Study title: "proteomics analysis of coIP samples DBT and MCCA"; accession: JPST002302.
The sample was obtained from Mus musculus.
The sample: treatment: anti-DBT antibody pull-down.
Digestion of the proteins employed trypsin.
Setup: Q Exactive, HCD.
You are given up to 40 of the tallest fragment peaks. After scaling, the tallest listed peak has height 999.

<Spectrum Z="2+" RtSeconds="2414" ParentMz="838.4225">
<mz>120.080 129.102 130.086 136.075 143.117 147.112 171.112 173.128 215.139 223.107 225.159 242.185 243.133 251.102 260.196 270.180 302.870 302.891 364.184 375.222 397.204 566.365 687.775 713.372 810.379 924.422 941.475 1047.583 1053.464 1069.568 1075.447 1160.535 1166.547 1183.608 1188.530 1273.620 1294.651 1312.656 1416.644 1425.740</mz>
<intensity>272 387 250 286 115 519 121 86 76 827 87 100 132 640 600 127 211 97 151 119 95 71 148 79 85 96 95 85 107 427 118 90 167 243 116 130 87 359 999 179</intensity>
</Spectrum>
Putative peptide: SYLENPAFMLLDLK and a sodium ion in place of a proton (+21.982 Da), position not fixed by the fragments (probable, 90%)
Protein match: Lipoamide acyltransferase component of branched-chain alpha-keto acid dehydrogenase complex, mitochondrial (Dbt, P53395); Species: Mus musculus
Interpreted peaks: imm(F) 120.080, y1-H2O 129.102, y1-NH3 130.086, imm(Y) 136.075, y1 147.112, a2 223.107, y2-H2O 242.185, b2 251.102, y2 260.196, b3 364.184, y3 375.222, y12^2 713.372, y9 1047.583, b9 1075.447, a10 1160.535, b10 1188.530, y11-H2O 1294.651, y11 1312.656, b12 1416.644, y12 1425.740